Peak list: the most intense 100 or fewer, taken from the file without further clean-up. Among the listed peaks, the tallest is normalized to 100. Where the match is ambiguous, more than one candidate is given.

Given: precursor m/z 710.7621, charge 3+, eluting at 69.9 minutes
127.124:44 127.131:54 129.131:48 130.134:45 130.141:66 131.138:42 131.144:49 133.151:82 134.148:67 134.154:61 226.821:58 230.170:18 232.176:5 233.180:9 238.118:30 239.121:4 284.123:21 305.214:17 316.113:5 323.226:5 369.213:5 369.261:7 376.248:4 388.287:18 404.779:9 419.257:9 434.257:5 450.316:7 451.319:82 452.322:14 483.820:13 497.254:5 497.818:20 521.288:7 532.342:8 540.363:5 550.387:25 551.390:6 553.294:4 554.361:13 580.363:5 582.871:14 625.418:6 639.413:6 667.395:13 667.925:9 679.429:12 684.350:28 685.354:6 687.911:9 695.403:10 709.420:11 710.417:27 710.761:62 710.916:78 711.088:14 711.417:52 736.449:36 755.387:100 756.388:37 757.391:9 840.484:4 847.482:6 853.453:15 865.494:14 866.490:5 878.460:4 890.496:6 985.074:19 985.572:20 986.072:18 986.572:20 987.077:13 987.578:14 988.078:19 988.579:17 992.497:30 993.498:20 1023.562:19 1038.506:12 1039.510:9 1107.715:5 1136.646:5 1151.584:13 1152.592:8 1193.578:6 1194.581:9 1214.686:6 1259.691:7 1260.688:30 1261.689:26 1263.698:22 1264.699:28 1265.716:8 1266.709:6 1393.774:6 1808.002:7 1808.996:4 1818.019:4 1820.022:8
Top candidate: (+304.21)-K(+304.21)AWLGLGESEK(+304.21) [0.99]
Modified residues: a TMTpro tag on the N-terminus, a TMTpro tag on K1 and a TMTpro tag on K11
Formula: C79[13C]21H163N17[15N]6O26
Calculated monoisotopic mass: 2129.2666 Da
Precursor mass error: -1.0 ppm
Bonds covered: 10 of 10
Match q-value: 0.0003
Source protein: Uncharacterized protein (Bd0075, Q6MRK3)
Protein's organism: Bdellovibrio bacteriovorus
Peak annotations: 451.319 -> y1, 580.363 -> y2, 667.395 -> y3, 853.453 -> y5, 1023.562 -> y7, 1136.646 -> y8, 1393.774 -> y10, 369.261 -> b1^2, 404.779 -> b2^2, 497.818 -> b3^2, 1107.715 -> b4, 554.361 -> b4^2, 582.871 -> b5^2, 639.413 -> b6^2, 667.925 -> b7^2, 840.484 -> b10^2, 710.761 -> precursor^3, 305.214 -> whole tag, 127.124 -> reporter, 127.131 -> reporter, 129.131 -> reporter, 130.134 -> reporter, 130.141 -> reporter, 131.138 -> reporter, 131.144 -> reporter, 133.151 -> reporter, 134.148 -> reporter, 134.154 -> reporter, 452.322 -> y1 isotope

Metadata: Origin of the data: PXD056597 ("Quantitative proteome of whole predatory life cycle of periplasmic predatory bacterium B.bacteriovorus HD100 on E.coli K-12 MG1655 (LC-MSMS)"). The sample was prepared from Bdellovibrio bacteriovorus HD100. Recorded for this sample: strain: HD100 and K-12 MG1655; material: cell pellet; genotype: wild type; medium: Ca/HEPES buffer. Protein cleavage by trypsin. Mass spectrometer used: Orbitrap Fusion Lumos.